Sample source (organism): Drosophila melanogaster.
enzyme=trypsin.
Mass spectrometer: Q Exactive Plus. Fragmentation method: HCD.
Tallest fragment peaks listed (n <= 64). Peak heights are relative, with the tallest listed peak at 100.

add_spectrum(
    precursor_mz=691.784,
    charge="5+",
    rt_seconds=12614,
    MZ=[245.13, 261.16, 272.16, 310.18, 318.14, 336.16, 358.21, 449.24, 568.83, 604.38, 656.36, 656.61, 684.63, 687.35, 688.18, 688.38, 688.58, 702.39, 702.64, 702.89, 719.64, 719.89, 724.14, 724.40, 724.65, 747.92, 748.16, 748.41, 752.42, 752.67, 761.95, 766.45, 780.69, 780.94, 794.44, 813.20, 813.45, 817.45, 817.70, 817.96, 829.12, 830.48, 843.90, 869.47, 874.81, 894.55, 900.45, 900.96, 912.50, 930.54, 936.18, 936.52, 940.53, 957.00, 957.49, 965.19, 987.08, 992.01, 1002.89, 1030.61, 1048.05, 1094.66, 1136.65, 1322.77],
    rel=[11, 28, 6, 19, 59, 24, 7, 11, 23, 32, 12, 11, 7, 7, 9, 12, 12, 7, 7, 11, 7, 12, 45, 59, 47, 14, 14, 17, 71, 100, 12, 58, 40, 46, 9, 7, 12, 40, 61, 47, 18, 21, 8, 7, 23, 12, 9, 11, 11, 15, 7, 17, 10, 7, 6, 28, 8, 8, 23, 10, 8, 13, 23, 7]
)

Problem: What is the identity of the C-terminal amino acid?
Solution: That is lysine (K).

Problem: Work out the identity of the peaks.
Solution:
y2	310.18
y6	766.45
y7	894.55
y9	1094.66
y10 2+	604.38
y11	1322.77
y13 2+	761.95
y14 2+	830.48
y16 2+	930.54
y17 2+	987.08
y22 3+	829.12
y23 3+	874.81
y24 3+	912.50
y25 3+	936.18
y26 3+	965.19
y27 3+	1002.89
b3	336.16
b4	449.24
b3-H2O	318.14
b7-H2O	702.39
prec-H2O 5+	688.18
prec-NH3 5+	688.38
int(LSA)	272.16
int(PLF)	358.21
prec-NH3 5+ isotope	688.58
y25 3+ isotope	936.52

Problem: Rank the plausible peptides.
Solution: STFLLSALHSNSHSLTVHSIDISLKPLFVYK (0.99)